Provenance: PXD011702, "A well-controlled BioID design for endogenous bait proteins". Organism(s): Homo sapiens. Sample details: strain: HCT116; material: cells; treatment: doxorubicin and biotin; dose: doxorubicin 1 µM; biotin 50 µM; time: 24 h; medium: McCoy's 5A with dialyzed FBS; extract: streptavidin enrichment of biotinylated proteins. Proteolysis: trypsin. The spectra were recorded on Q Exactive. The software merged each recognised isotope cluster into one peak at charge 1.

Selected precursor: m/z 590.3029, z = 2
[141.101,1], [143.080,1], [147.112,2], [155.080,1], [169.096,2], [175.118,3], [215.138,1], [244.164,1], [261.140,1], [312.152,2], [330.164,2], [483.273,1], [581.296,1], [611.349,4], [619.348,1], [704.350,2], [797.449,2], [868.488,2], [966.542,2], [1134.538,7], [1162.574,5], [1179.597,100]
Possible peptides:
- PGALHGNRSDR (0.65)
- something unlisted (0.35)
Precursor neutral mass: 1178.591 Da
Fragment matches:
- 155.080: b2
- 175.118: y1
- 581.296: p-H2O++
- 704.350: y6
- 1179.597: p